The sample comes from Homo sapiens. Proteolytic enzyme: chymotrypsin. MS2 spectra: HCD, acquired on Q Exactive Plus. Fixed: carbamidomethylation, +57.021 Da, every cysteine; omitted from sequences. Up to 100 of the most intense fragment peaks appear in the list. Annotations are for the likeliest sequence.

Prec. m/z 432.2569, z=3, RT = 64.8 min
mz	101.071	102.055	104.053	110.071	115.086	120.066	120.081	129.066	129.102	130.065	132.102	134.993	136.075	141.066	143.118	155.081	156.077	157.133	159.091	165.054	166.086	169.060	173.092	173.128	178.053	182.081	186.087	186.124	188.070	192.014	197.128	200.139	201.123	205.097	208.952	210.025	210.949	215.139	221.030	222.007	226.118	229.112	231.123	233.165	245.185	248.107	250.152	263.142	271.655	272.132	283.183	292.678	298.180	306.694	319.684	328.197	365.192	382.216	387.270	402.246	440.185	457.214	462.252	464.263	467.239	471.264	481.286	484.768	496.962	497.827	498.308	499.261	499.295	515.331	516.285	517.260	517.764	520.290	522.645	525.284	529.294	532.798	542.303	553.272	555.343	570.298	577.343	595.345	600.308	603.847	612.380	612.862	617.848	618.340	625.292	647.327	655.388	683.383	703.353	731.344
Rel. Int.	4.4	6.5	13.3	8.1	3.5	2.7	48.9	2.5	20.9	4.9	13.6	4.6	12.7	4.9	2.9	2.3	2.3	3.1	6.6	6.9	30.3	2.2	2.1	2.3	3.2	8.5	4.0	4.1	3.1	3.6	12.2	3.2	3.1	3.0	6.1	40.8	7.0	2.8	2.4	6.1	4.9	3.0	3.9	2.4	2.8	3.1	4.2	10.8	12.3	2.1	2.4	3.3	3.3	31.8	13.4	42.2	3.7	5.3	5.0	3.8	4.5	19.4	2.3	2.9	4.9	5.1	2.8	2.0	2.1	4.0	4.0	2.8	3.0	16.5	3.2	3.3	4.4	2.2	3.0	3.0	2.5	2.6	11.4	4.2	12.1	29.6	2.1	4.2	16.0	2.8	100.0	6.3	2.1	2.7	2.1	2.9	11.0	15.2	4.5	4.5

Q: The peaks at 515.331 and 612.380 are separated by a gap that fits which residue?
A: The spacing comes out at 97.049. That corresponds to proline (P), residue mass 97.053.

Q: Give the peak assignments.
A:
132.102  y1
387.270  y3
515.331  y4
612.380  y5
306.694  y5++
497.827  y8++
555.343  y9++
186.087  b2
457.214  b4
229.112  b4++
570.298  b5
683.383  b6
532.798  b9++
498.308  y4-NH3
298.180  y5-NH3++
603.847  y10-NH3++
169.060  b2-NH3
440.185  b4-NH3
553.272  b5-NH3
542.303  a5
655.388  a6
382.216  internal PQR
481.286  internal PQRV
499.261  internal NDRL
101.071  immonium Q

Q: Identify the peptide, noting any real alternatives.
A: ANDRLLPQRVL [firm]